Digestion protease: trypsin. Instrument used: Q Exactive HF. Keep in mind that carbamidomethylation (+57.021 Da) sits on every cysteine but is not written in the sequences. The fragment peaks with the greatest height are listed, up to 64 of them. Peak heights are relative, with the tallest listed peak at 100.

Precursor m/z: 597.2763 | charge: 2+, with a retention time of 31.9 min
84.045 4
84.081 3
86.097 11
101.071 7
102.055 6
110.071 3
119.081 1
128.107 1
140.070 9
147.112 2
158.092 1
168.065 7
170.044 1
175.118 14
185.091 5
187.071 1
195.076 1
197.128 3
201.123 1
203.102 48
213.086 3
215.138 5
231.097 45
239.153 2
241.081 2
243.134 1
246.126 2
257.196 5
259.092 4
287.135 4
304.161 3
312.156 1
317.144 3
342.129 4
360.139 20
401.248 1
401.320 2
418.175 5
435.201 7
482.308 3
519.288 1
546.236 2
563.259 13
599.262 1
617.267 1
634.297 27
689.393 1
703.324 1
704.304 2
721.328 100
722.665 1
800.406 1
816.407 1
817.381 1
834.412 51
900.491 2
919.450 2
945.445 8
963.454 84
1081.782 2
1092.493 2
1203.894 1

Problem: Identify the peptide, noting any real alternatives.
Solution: TEELSAQMER, probability 99%

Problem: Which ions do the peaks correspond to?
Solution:
* 721.328 = y6
* 963.454 = y8
* 834.412 = y7
* 203.102 = a2
* 231.097 = b2
* 634.297 = y5
* 360.139 = b3
* 175.118 = y1
* 563.259 = y4
* 86.097 = immonium L/I
* 945.445 = y8-H2O
* 435.201 = y3
* 101.071 = immonium Q
* 102.055 = immonium E
* 418.175 = y3-NH3
* 215.138 = int EL-CO
* 342.129 = b3-H2O
* 84.045 = immonium E-H2O
* 287.135 = y2-NH3
* 259.092 = int EE
* 213.086 = b2-H2O
* 304.161 = y2
* 1092.493 = y9
* 704.304 = y6-NH3
* 546.236 = y4-NH3
* 241.081 = int EE-H2O
* 617.267 = y5-NH3
* 816.407 = y7-H2O
* 243.134 = int EL
* 703.324 = y6-H2O
* 201.123 = int LS
* 817.381 = y7-NH3
* 158.092 = y1-NH3

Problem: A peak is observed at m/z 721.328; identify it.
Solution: The peak at m/z 721.328 is the ion y6, which here means the last 6 residues (SAQMER), charge 1+.